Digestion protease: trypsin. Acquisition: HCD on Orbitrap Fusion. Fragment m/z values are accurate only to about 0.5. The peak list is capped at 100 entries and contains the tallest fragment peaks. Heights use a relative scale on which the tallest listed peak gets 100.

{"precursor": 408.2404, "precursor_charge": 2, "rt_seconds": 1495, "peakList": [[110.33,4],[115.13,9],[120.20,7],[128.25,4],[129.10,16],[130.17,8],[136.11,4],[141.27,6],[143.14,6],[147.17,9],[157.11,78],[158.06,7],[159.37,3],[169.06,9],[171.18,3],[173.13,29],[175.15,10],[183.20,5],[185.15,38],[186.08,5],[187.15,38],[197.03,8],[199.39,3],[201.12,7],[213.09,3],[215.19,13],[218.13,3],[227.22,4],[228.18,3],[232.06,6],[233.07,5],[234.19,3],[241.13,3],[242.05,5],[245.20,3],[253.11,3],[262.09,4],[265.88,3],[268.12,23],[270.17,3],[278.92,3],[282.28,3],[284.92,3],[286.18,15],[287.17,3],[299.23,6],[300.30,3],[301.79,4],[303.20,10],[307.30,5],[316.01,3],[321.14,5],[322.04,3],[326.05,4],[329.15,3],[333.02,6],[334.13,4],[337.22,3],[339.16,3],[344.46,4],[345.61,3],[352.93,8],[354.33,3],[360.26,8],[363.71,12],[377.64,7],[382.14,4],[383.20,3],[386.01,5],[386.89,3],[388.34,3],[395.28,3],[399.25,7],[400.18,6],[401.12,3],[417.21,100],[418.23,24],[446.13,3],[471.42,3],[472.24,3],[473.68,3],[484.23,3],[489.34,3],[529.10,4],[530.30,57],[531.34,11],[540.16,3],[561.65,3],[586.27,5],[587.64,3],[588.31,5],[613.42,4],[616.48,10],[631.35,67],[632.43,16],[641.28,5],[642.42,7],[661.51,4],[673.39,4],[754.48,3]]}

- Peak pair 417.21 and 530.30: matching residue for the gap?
  With a residue mass of 113.08, leucine or isoleucine (L/I) matches the gap of 113.09.

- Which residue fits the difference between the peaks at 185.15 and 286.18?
  Gap of 101.03 observed, consistent with residue mass 101.05 for threonine (T).

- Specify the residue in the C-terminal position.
  R = arginine.

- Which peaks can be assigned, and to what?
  {"a2": 157.11, "y1": 175.15, "b2": 185.15, "y2-NH3": 215.19, "y2": 232.06, "b3-H2O": 268.12, "b3": 286.18, "y3": 360.26, "y7-H2O²⁺": 363.71, "y4": 417.21, "y4 13C": 418.23, "y5": 530.30, "y5 13C": 531.34, "y6": 631.35, "y6 13C": 632.43, "b7": 641.28}

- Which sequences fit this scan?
  ALTLGQGR
Confidence in the match: 99%
Competing matches: none found

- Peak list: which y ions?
  y1, y2, y3, y4, y5 and y6.